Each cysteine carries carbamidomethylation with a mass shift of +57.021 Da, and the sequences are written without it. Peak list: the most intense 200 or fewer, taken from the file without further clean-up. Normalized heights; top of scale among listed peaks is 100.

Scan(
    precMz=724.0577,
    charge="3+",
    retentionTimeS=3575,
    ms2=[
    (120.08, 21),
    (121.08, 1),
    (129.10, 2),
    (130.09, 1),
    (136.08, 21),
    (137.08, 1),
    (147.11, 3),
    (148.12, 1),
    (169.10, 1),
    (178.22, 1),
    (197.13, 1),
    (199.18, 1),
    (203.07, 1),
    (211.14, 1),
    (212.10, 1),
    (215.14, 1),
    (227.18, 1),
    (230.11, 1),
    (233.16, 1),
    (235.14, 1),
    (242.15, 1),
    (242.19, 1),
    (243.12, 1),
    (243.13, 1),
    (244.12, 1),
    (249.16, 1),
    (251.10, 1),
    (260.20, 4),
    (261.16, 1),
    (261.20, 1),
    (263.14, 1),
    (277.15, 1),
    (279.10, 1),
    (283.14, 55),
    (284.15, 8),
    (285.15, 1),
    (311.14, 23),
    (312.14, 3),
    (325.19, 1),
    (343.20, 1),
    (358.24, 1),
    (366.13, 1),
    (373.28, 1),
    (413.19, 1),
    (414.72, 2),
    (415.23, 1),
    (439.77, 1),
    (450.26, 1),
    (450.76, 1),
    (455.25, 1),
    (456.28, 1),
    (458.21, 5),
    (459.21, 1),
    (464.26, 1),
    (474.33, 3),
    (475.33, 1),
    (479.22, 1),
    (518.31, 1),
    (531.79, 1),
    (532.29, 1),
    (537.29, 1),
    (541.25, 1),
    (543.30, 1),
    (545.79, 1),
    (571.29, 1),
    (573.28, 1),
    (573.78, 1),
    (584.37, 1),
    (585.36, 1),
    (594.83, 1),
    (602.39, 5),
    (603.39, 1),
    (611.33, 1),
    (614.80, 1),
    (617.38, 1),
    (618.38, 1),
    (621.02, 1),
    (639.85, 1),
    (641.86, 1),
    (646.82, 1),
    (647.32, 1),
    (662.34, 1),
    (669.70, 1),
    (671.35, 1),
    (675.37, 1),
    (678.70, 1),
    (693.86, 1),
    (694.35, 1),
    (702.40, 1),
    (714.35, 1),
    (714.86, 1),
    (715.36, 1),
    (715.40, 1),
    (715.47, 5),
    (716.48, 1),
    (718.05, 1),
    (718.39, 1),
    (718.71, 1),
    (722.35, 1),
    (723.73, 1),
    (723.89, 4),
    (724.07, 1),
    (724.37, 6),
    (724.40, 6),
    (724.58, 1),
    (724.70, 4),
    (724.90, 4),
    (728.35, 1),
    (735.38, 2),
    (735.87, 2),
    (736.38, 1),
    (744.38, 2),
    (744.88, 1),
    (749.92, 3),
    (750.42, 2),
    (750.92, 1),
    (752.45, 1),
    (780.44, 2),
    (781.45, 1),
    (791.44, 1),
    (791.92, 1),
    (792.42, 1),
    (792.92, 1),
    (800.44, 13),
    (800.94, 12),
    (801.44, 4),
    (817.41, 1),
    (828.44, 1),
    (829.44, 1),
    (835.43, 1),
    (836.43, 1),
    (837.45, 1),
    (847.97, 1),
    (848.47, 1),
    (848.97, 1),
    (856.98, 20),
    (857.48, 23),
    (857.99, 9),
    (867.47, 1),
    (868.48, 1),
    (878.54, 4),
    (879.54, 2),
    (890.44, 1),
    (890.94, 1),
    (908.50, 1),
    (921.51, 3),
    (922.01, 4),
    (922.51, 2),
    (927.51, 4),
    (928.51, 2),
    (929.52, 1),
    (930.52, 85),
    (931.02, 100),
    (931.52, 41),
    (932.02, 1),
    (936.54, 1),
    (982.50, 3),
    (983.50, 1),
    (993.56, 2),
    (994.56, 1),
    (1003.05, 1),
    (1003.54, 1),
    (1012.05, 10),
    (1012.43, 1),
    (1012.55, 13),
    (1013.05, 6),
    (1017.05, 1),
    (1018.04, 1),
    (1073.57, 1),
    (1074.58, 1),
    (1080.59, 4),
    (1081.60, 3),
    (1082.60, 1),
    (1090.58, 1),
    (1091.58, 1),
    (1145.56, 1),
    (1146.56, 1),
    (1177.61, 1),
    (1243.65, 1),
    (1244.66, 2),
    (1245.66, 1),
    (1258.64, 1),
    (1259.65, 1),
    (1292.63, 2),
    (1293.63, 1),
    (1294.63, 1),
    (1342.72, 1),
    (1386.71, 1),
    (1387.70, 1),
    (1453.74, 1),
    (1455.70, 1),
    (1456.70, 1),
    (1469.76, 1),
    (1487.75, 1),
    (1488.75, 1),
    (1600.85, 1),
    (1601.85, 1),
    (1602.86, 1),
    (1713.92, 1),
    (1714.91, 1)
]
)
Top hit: FYFLTRVYSDYLQTILK [0.99]
Mods: none; Formula: C106H156N22O27; Precursor error: +0.1 ppm; Share of listed intensity explained: 88%; Backbone bonds with an ion: 16 of 16; Residues whose order the peaks leave open: none
Fragment matches:
- y1, 147.11
- y2, 260.20
- y3, 373.28
- y4, 474.33
- y5, 602.39
- y6, 715.47
- y6^2+, 358.24
- y7, 878.54
- y7^2+, 439.77
- y8, 993.56
- y9, 1080.59
- y10, 1243.65
- y11, 1342.72
- y12^2+, 749.92
- y13^2+, 800.44
- y14^2+, 856.98
- y15^2+, 930.52
- y16^2+, 1012.05
- b2, 311.14
- b3, 458.21
- b4, 571.29
- b6, 828.44
- b6^2+, 414.72
- b7, 927.51
- b7^2+, 464.26
- b8, 1090.58
- b8^2+, 545.79
- b9, 1177.61
- b10, 1292.63
- b10^2+, 646.82
- b11, 1455.70
- b11^2+, 728.35
- y1-18, 129.10
- y1-17, 130.09
- y2-18, 242.19
- y5-18, 584.37
- y5-17, 585.36
- y9-18^2+, 531.79
- y13-18^2+, 791.44
- y14-18^2+, 847.97
- y15-18^2+, 921.51
- y16-18^2+, 1003.05
- b7-18^2+, 455.25
- b14-18^2+, 890.44
- b14-17^2+, 890.94
- a2, 283.14
- a4, 543.30
- p-18^3+, 718.05
- p-17^3+, 718.39
- LT-18 internal, 197.13
- IL-28 internal, 199.18
- SD internal, 203.07
- QT-18 internal, 212.10
- LT internal, 215.14
- IL internal, 227.18
- QT internal, 230.11
- FL-28 internal, 233.16
- VY-28 internal, 235.14
- LQ internal, 242.15
- YL-28 internal, 249.16
- YS internal, 251.10
- FL internal, 261.16
- VY internal, 263.14
- YL internal, 277.15
- DY internal, 279.10
- LQT-18 internal, 325.19
- LQT internal, 343.20
- YSD internal, 366.13
- LQTI internal, 456.28
- SDYL internal, 479.22
- FLTR internal, 518.31
- immonium F, 120.08
- immonium Y, 136.08
- immonium F isotope, 121.08
- immonium Y isotope, 137.08
- y1 isotope, 148.12
- y2 isotope, 261.20
- a2 isotope, 284.15
- a2 2nd isotope, 285.15
- b2 isotope, 312.14
- b6^2+ isotope, 415.23
- b3 isotope, 459.21
- y4 isotope, 475.33
- y9-18^2+ isotope, 532.29
- y5 isotope, 603.39
- b10^2+ isotope, 647.32
- y6 isotope, 716.48
- y12^2+ isotope, 750.42
- y12^2+ 2nd isotope, 750.92
- y13^2+ isotope, 800.94
- y13^2+ 2nd isotope, 801.44
- b6 isotope, 829.44
- y14-18^2+ isotope, 848.47
- y14-18^2+ 2nd isotope, 848.97
- y14^2+ isotope, 857.48
- y14^2+ 2nd isotope, 857.99
- y7 isotope, 879.54
- y15-18^2+ isotope, 922.01
- y15-18^2+ 2nd isotope, 922.51
- b7 isotope, 928.51
- b7 2nd isotope, 929.52
- y15^2+ isotope, 931.02
- y15^2+ 2nd isotope, 931.52
- y15^2+ 3rd isotope, 932.02
- y8 isotope, 994.56
- y16^2+ isotope, 1012.55
- y16^2+ 2nd isotope, 1013.05
- y9 isotope, 1081.60
- y9 2nd isotope, 1082.60
- b8 isotope, 1091.58
- y10 isotope, 1244.66
- y10 2nd isotope, 1245.66
- b10 isotope, 1293.63
- b10 2nd isotope, 1294.63
- b11 isotope, 1456.70

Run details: Experimental condition: run type: standard. The fragmentation method was HCD. The peptides are synthetic standards.